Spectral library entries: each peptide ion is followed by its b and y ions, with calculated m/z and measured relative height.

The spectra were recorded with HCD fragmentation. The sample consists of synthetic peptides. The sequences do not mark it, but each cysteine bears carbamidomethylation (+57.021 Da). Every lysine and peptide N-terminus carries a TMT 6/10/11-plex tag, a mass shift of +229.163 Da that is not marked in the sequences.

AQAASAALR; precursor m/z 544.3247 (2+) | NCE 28
m/z: 175.1190 rel: 100 ion: y1,
m/z: 288.2030 rel: 7 ion: y2,
m/z: 301.2073 rel: 42 ion: b1,
m/z: 429.2659 rel: 20 ion: b2,
m/z: 430.2773 rel: 7 ion: y4,
m/z: 500.3030 rel: 17 ion: b3,
m/z: 571.3401 rel: 16 ion: b4,
m/z: 588.3464 rel: 13 ion: y6,
m/z: 658.3721 rel: 16 ion: b5,
m/z: 659.3835 rel: 23 ion: y7,
m/z: 729.4092 rel: 31 ion: b6,
m/z: 787.4421 rel: 49 ion: y8,
m/z: 800.4464 rel: 85 ion: b7,
m/z: 913.5305 rel: 54 ion: b8

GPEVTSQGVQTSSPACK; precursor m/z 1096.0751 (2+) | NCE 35
m/z: 287.1917 rel: 20 ion: b1,
m/z: 376.2757 rel: 30 ion: y1,
m/z: 513.2870 rel: 57 ion: b3,
m/z: 536.3064 rel: 30 ion: y2,
m/z: 607.3435 rel: 7 ion: y3,
m/z: 612.3555 rel: 40 ion: b4,
m/z: 704.3962 rel: 100 ion: y4,
m/z: 713.4031 rel: 30 ion: b5,
m/z: 791.4283 rel: 30 ion: y5,
m/z: 800.4351 rel: 13 ion: b6,
m/z: 878.4603 rel: 27 ion: y6,
m/z: 928.4937 rel: 23 ion: b7,
m/z: 979.5080 rel: 30 ion: y7,
m/z: 985.5152 rel: 30 ion: b8,
m/z: 1084.5836 rel: 27 ion: b9,
m/z: 1107.5665 rel: 23 ion: y8,
m/z: 1206.6350 rel: 7 ion: y9,
m/z: 1212.6422 rel: 20 ion: b10,
m/z: 1263.6565 rel: 23 ion: y10,
m/z: 1313.6898 rel: 10 ion: b11,
m/z: 1391.7151 rel: 3 ion: y11,
m/z: 1400.7219 rel: 10 ion: b12,
m/z: 1478.7471 rel: 13 ion: y12,
m/z: 1487.7539 rel: 13 ion: b13,
m/z: 1579.7947 rel: 13 ion: y13,
m/z: 1655.8438 rel: 3 ion: b15

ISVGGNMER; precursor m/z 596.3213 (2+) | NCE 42
m/z: 175.1190 rel: 100 ion: y1,
m/z: 304.1616 rel: 9 ion: y2,
m/z: 343.2543 rel: 34 ion: b1,
m/z: 430.2863 rel: 39 ion: b2,
m/z: 435.2020 rel: 8 ion: y3,
m/z: 529.3547 rel: 17 ion: b3,
m/z: 549.2449 rel: 2 ion: y4,
m/z: 586.3762 rel: 13 ion: b4,
m/z: 606.2664 rel: 6 ion: y5,
m/z: 643.3976 rel: 34 ion: b5,
m/z: 663.2879 rel: 18 ion: y6,
m/z: 757.4406 rel: 67 ion: b6,
m/z: 762.3563 rel: 12 ion: y7,
m/z: 849.3883 rel: 55 ion: y8,
m/z: 888.4811 rel: 9 ion: b7

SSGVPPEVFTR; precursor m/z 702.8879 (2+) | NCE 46
m/z: 175.1190 rel: 56 ion: y1,
m/z: 276.1666 rel: 9 ion: y2,
m/z: 317.2022 rel: 22 ion: b1,
m/z: 326.1767 rel: 33 ion: y5^2,
m/z: 404.2343 rel: 26 ion: b2,
m/z: 423.2294 rel: 47 ion: y7^2,
m/z: 461.2557 rel: 95 ion: b3,
m/z: 522.3035 rel: 25 ion: y4,
m/z: 560.3242 rel: 100 ion: b4,
m/z: 651.3461 rel: 4 ion: y5,
m/z: 657.3769 rel: 3 ion: b5,
m/z: 748.3988 rel: 9 ion: y6,
m/z: 845.4516 rel: 22 ion: y7,
m/z: 883.4723 rel: 10 ion: b7,
m/z: 944.5200 rel: 2 ion: y8,
m/z: 1001.5414 rel: 2 ion: y9,
m/z: 1088.5735 rel: 3 ion: y10

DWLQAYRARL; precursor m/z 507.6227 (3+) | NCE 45
m/z: 132.1019 rel: 2 ion: y1,
m/z: 288.2030 rel: 4 ion: y2,
m/z: 339.7059 rel: 1 ion: y5^2,
m/z: 345.1971 rel: 100 ion: b1,
m/z: 359.2401 rel: 9 ion: y3,
m/z: 375.2245 rel: 1 ion: y6^2,
m/z: 439.2538 rel: 10 ion: y7^2,
m/z: 495.7958 rel: 2 ion: y8^2,
m/z: 531.2765 rel: 73 ion: b2,
m/z: 581.8140 rel: 2 ion: b7^2,
m/z: 588.8354 rel: 9 ion: y9^2,
m/z: 617.3325 rel: 2 ion: b8^2,
m/z: 644.3605 rel: 24 ion: b3,
m/z: 772.4191 rel: 6 ion: b4,
m/z: 843.4562 rel: 12 ion: b5,
m/z: 877.5002 rel: 2 ion: y7

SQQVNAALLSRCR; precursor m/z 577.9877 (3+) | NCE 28
m/z: 175.1190 rel: 23 ion: y1,
m/z: 246.1290 rel: 2 ion: y3^2,
m/z: 289.6450 rel: 4 ion: y4^2,
m/z: 317.2022 rel: 11 ion: b1,
m/z: 335.1496 rel: 11 ion: y2,
m/z: 346.1870 rel: 7 ion: y5^2,
m/z: 402.7291 rel: 11 ion: y6^2,
m/z: 438.2476 rel: 7 ion: y7^2,
m/z: 445.2608 rel: 32 ion: b2,
m/z: 473.7662 rel: 11 ion: y8^2,
m/z: 491.2507 rel: 2 ion: y3,
m/z: 530.7877 rel: 9 ion: y9^2,
m/z: 573.3194 rel: 100 ion: b3,
m/z: 580.3218 rel: 11 ion: y10^2,
m/z: 644.3511 rel: 12 ion: y11^2,
m/z: 672.3878 rel: 39 ion: b4,
m/z: 691.3668 rel: 18 ion: y5,
m/z: 699.4067 rel: 12 ion: b11^2,
m/z: 708.3804 rel: 21 ion: y12^2,
m/z: 779.4221 rel: 25 ion: b12^2,
m/z: 786.4307 rel: 35 ion: b5,
m/z: 804.4509 rel: 12 ion: y6,
m/z: 857.4678 rel: 25 ion: b6,
m/z: 875.4880 rel: 9 ion: y7,
m/z: 928.5049 rel: 37 ion: b7,
m/z: 946.5251 rel: 7 ion: y8,
m/z: 1041.5890 rel: 11 ion: b8,
m/z: 1060.5680 rel: 9 ion: y9,
m/z: 1159.6365 rel: 2 ion: y10

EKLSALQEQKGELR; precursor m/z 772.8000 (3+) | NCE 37
m/z: 175.1190 rel: 100 ion: y1,
m/z: 288.2030 rel: 86 ion: y2,
m/z: 359.2128 rel: 22 ion: b1,
m/z: 415.2810 rel: 5 ion: b3^2,
m/z: 417.2456 rel: 5 ion: y3,
m/z: 458.7970 rel: 22 ion: b4^2,
m/z: 474.2671 rel: 14 ion: y4,
m/z: 480.2954 rel: 31 ion: y6^2,
m/z: 494.3156 rel: 31 ion: b5^2,
m/z: 550.8576 rel: 20 ion: b6^2,
m/z: 608.8460 rel: 8 ion: y8^2,
m/z: 614.8869 rel: 14 ion: b7^2,
m/z: 665.3880 rel: 7 ion: y9^2,
m/z: 679.4082 rel: 12 ion: b8^2,
m/z: 700.9066 rel: 3 ion: y10^2,
m/z: 716.4707 rel: 12 ion: b2,
m/z: 743.4375 rel: 10 ion: b9^2,
m/z: 744.4226 rel: 12 ion: y11^2,
m/z: 800.9647 rel: 12 ion: y12^2,
m/z: 829.5547 rel: 8 ion: b3,
m/z: 831.5250 rel: 10 ion: y5,
m/z: 916.5868 rel: 8 ion: b4,
m/z: 922.0665 rel: 8 ion: b10^2,
m/z: 950.5771 rel: 8 ion: b11^2,
m/z: 959.5836 rel: 14 ion: y6,
m/z: 979.5936 rel: 19 ion: y13^2,
m/z: 987.6239 rel: 14 ion: b5,
m/z: 1015.0984 rel: 51 ion: b12^2,
m/z: 1071.6405 rel: 69 ion: b13^2,
m/z: 1088.6261 rel: 14 ion: y7,
m/z: 1100.7080 rel: 10 ion: b6,
m/z: 1216.6847 rel: 14 ion: y8,
m/z: 1228.7666 rel: 5 ion: b7,
m/z: 1329.7688 rel: 7 ion: y9,
m/z: 1357.8091 rel: 10 ion: b8,
m/z: 1400.8059 rel: 7 ion: y10,
m/z: 1487.8379 rel: 10 ion: y11

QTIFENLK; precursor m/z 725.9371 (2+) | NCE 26
m/z: 358.2288 rel: 90 ion: b1,
m/z: 376.2757 rel: 69 ion: y1,
m/z: 459.2765 rel: 55 ion: b2,
m/z: 489.3598 rel: 26 ion: y2,
m/z: 572.3605 rel: 70 ion: b3,
m/z: 603.4027 rel: 60 ion: y3,
m/z: 719.4290 rel: 36 ion: b4,
m/z: 732.4453 rel: 38 ion: y4,
m/z: 848.4716 rel: 49 ion: b5,
m/z: 879.5137 rel: 100 ion: y5,
m/z: 962.5145 rel: 31 ion: b6,
m/z: 992.5978 rel: 40 ion: y6,
m/z: 1075.5985 rel: 31 ion: b7,
m/z: 1093.6455 rel: 90 ion: y7

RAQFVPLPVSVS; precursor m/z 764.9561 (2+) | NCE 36
m/z: 106.0499 rel: 2 ion: y1,
m/z: 205.1183 rel: 8 ion: y2,
m/z: 292.1503 rel: 6 ion: y3,
m/z: 386.2713 rel: 4 ion: b1,
m/z: 464.7820 rel: 61 ion: b6^2,
m/z: 488.2715 rel: 23 ion: y5,
m/z: 521.3240 rel: 100 ion: b7^2,
m/z: 569.8503 rel: 39 ion: b8^2,
m/z: 585.3670 rel: 3 ion: b3,
m/z: 601.3555 rel: 1 ion: y6,
m/z: 619.3846 rel: 40 ion: b9^2,
m/z: 662.9006 rel: 30 ion: b10^2,
m/z: 698.4083 rel: 5 ion: y7,
m/z: 712.4348 rel: 6 ion: b11^2,
m/z: 732.4354 rel: 7 ion: b4,
m/z: 831.5038 rel: 31 ion: b5,
m/z: 928.5566 rel: 3 ion: b6,
m/z: 1041.6406 rel: 46 ion: b7,
m/z: 1237.7618 rel: 5 ion: b9,
m/z: 1324.7938 rel: 3 ion: b10

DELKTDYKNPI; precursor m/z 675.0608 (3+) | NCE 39
m/z: 229.1547 rel: 40 ion: y2,
m/z: 343.1976 rel: 5 ion: y3,
m/z: 345.1971 rel: 43 ion: b1,
m/z: 472.7945 rel: 14 ion: b4^2,
m/z: 474.2397 rel: 37 ion: b2,
m/z: 523.3184 rel: 5 ion: b5^2,
m/z: 580.8318 rel: 100 ion: b6^2,
m/z: 587.3238 rel: 15 ion: b3,
m/z: 662.3635 rel: 11 ion: b7^2,
m/z: 700.4555 rel: 9 ion: y4,
m/z: 718.9293 rel: 6 ion: y8^2,
m/z: 775.4713 rel: 6 ion: y9^2,
m/z: 839.9926 rel: 6 ion: y10^2,
m/z: 840.9924 rel: 5 ion: b8^2,
m/z: 863.5188 rel: 23 ion: y5,
m/z: 898.0139 rel: 11 ion: b9^2,
m/z: 944.5817 rel: 3 ion: b4,
m/z: 978.5458 rel: 6 ion: y6,
m/z: 1079.5934 rel: 8 ion: y7,
m/z: 1160.6564 rel: 12 ion: b6